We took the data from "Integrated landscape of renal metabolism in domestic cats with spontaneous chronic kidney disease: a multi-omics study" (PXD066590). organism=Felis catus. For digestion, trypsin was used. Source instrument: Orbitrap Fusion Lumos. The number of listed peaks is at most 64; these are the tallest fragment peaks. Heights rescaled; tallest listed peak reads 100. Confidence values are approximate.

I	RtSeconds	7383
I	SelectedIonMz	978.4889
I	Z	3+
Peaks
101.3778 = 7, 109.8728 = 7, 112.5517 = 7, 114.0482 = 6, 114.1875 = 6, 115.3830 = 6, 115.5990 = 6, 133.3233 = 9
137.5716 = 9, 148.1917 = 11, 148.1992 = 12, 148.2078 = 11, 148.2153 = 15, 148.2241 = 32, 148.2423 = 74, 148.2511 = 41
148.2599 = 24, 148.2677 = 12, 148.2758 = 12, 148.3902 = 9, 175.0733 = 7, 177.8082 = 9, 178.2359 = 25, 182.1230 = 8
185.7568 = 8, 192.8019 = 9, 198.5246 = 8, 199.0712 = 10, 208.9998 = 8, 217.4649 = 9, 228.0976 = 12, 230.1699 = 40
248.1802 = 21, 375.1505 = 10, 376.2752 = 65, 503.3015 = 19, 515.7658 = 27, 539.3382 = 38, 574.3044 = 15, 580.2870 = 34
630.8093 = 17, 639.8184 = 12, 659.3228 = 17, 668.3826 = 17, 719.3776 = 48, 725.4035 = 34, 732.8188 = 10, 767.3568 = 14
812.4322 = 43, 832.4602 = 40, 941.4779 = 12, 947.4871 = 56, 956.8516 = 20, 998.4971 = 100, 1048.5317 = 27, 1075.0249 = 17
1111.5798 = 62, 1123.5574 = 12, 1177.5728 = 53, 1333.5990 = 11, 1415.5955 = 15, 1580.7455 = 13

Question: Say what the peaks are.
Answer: 230.1699 intact tag, 375.1505 internal ETGS, 376.2752 y1, 503.3015 b3, 539.3382 y2, 668.3826 y3, 719.3776 b5, 725.4035 y4, 812.4322 y5, 832.4602 b6, 941.4779 y6, 947.4871 b7, 998.4971 y7, 1048.5317 b8, 1111.5798 y8, 1177.5728 b9

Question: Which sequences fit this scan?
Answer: (tmt)-SSVSEIDTETGSEASILGESGEYK(tmt) (confidence 99%)

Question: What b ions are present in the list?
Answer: b3, b5, b6, b7, b8 and b9.